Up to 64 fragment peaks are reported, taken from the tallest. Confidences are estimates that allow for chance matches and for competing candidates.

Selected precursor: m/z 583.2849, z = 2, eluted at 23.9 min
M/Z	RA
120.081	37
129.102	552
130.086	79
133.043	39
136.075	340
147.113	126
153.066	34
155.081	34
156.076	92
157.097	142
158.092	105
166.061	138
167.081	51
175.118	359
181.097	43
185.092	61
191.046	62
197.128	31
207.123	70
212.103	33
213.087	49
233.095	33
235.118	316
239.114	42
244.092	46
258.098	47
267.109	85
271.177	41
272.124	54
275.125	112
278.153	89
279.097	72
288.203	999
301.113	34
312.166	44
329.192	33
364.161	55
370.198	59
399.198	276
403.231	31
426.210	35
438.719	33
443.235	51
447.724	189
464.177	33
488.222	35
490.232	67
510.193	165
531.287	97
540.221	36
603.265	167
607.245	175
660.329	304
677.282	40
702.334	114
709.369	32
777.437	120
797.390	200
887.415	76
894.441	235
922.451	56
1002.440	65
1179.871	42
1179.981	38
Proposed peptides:
- GVDPHEQDIR (99%)
Formula: C48H76N16O18
Calculated monoisotopic mass: 1164.5523 Da
Explained intensity: 64%
Backbone bonds with an ion: 8 of 9
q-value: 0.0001
Organism: Homo sapiens
Marked peaks: a2 at 129.10 | b2 at 157.10 | y1-NH3 at 158.09 | y1 at 175.12 | int(DP-CO) at 185.09 | int(PH-CO) at 207.12 | int(DP) at 213.09 | int(PH) at 235.12 | int(HE-CO) at 239.11 | int(QD) at 244.09 | int(HE) at 267.11 | y2-NH3 at 271.18 | b3 at 272.12 | y2 at 288.20 | int(PHE) at 364.16 | y6^2 at 399.20 | y3 at 403.23 | y7-H2O^2 at 438.72 | y7^2 at 447.72 | b5-H2O at 488.22 | int(HEQD) at 510.19 | y4 at 531.29 | int(PHEQD) at 607.25 | y5 at 660.33 | y6 at 797.39 | y7 at 894.44

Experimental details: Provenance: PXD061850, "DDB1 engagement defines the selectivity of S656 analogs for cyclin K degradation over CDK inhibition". Sample from Homo sapiens. The study characterises S656, a molecular glue degrader that drives CRL4-dependent degradation of cyclin K, found in a phenotypic screen of primary acute myeloid leukemia specimens. Whole-proteome mass spectrometry compared OCI-AML5 cells treated for 5 hours with 8 µM S656 or DMSO vehicle in biological triplicate. OCI-AML5 cells treated with DMSO or 8 µM S656 for 5 h, lysed in Triton X-100 buffer, trypsin digested; Q Exactive HF with FAIMS stepping six compensation voltages, m/z 540-661 window; PEAKS X Pro and DEP analysis. Conditions of this sample: strain: OCI-AML5; material: cells. Protease used: trypsin. Instrument and fragmentation method: Q Exactive HF, HCD.